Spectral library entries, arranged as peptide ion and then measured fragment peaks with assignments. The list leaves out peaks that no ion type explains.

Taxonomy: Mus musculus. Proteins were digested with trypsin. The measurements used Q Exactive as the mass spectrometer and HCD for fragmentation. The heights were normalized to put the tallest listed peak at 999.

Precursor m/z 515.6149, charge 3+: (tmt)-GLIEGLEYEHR
(102.055 : 486) = E immonium
(110.072 : 390) = H immonium
(112.087 : 22) = R-NH3 immonium
(136.076 : 361) = Y immonium
(143.118 : 182) = internal GL-CO
(156.593 : 62) = y2^2
(157.109 : 14) = y1-H2O
(158.093 : 79) = y1-NH3
(171.113 : 67) = internal GL
(175.119 : 584) = y1
(187.072 : 40) = internal EG
(215.139 : 41) = internal IE-CO
(230.170 : 196) = intact tag
(243.134 : 55) = internal IE
(249.098 : 95) = internal EH-H2O
(259.197 : 39) = a1
(267.109 : 62) = internal EH
(287.192 : 340) = b1
(294.168 : 76) = y2-H2O
(295.152 : 59) = y2-NH3
(312.178 : 555) = y2
(358.161 : 78) = y5-H2O^2
(372.281 : 418) = a2
(400.276 : 999) = b2
(423.210 : 49) = y3-H2O
(430.172 : 20) = internal YEH
(441.220 : 144) = y3
(485.365 : 169) = a3
(513.360 : 588) = b3
(587.259 : 45) = y4-NH3
(604.284 : 284) = y4
(614.408 : 53) = a4
(642.402 : 309) = b4
(681.412 : 42) = b5-H2O
(699.424 : 579) = b5
(715.314 : 107) = y5-H2O
(733.328 : 181) = y5
(784.511 : 51) = a6
(812.508 : 48) = b6
(903.428 : 25) = y7
Probability: 0.99

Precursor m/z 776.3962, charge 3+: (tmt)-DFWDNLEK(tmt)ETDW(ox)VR
(102.055 : 30) = E immonium
(112.087 : 49) = R-NH3 immonium
(120.081 : 186) = F immonium
(157.109 : 35) = y1-H2O
(158.093 : 128) = y1-NH3
(159.092 : 103) = W immonium
(175.119 : 711) = y1
(230.078 : 32) = internal DN
(230.170 : 760) = intact tag
(257.161 : 71) = y2-NH3
(274.155 : 171) = internal W(ox)V-CO
(274.187 : 87) = y2
(302.150 : 42) = internal W(ox)V
(318.108 : 54) = internal DW(ox)
(334.154 : 28) = internal FW
(345.197 : 749) = b1
(458.252 : 50) = y3-H2O
(459.234 : 74) = y3-NH3
(464.271 : 190) = a2
(476.262 : 999) = y3
(487.308 : 83) = internal EK(tmt)
(492.266 : 325) = b2
(589.823 : 134) = y7^2
(591.288 : 48) = y4
(616.347 : 28) = internal EK(tmt)E
(650.351 : 94) = a3
(654.345 : 41) = y8^2
(678.345 : 132) = b3
(692.336 : 170) = y5
(703.382 : 94) = internal K(tmt)ETD
(753.907 : 63) = b8^2
(759.396 : 59) = y10-NH3^2
(767.907 : 194) = y10^2
(768.408 : 221) = y10^2 isotope
(770.726 : 46) = precursor-NH3^3
(793.372 : 588) = b4
(818.424 : 81) = b9^2
(821.379 : 88) = y6
(825.419 : 38) = y11^2
(907.415 : 229) = b5
(917.457 : 45) = b11-H2O^2
(917.955 : 56) = b11-NH3^2
(926.462 : 364) = b11^2
(991.993 : 67) = y13^2
(992.499 : 137) = a6
(1020.501 : 89) = b6
(1027.501 : 29) = b12^2
(1028.002 : 44) = b12^2 isotope
(1149.545 : 77) = b7
Probability: 0.90

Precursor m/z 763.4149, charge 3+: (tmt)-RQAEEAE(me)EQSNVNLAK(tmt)
(101.071 : 29) = Q immonium
(202.082 : 41) = internal SN
(214.118 : 87) = internal NV
(230.170 : 999) = intact tag
(357.709 : 100) = b4^2
(376.276 : 619) = y1
(386.272 : 33) = b1
(422.230 : 197) = b5^2
(447.313 : 740) = y2
(457.748 : 185) = b6^2
(497.305 : 34) = b2-NH3
(529.278 : 229) = b7^2
(560.396 : 320) = y3
(593.799 : 345) = b8^2
(657.414 : 139) = y4-NH3
(657.827 : 221) = b9^2
(658.329 : 278) = b9^2 isotope
(674.439 : 494) = y4
(692.337 : 50) = b10-H2O^2
(701.343 : 125) = b10^2
(714.407 : 90) = b4
(749.358 : 112) = b11-H2O^2
(749.857 : 169) = b11-NH3^2
(773.505 : 47) = y5
(826.423 : 102) = b5-NH3
(843.454 : 159) = b5
(856.401 : 41) = b13-NH3^2
(886.490 : 33) = a6
(887.553 : 41) = y6
(897.463 : 89) = b6-NH3
(914.486 : 110) = b6
(957.555 : 32) = y7-NH3
(1029.550 : 33) = a7
(1057.545 : 86) = b7
(1158.594 : 30) = a8
(1169.562 : 32) = b8-NH3
(1186.584 : 29) = b8
Probability: 0.90